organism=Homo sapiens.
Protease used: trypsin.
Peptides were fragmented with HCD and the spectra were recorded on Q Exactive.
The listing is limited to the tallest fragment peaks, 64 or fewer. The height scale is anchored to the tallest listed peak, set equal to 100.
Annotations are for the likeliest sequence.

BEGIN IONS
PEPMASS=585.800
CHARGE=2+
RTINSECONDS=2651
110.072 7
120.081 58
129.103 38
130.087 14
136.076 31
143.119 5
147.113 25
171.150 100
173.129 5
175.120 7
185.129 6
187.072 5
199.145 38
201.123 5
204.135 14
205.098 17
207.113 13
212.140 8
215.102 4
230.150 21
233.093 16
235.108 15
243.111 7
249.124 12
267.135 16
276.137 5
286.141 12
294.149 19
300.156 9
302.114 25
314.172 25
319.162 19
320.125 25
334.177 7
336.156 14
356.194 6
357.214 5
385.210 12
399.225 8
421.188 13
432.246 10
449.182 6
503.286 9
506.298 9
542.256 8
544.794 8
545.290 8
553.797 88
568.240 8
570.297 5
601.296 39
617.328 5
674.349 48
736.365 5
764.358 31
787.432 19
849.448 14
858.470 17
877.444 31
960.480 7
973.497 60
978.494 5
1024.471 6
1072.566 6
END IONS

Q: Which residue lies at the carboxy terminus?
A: The residue is lysine (K).

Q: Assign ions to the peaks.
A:
- y1-H2O, 129.103
- y1-NH3, 130.087
- imm Y, 136.076
- y1, 147.113
- y2-CH4SO, 230.150
- y2-H2O, 276.137
- y2, 294.149
- y4-CH4SO, 506.298
- precursor-CH4SO++, 553.797
- y4, 570.297
- b5, 601.296
- a6, 736.365
- b6, 764.358
- a7, 849.448
- b7, 877.444
- b8-CH4SO, 960.480
- b8, 1024.471

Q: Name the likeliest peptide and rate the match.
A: RDLTDYLM(ox)K (confidence 99%)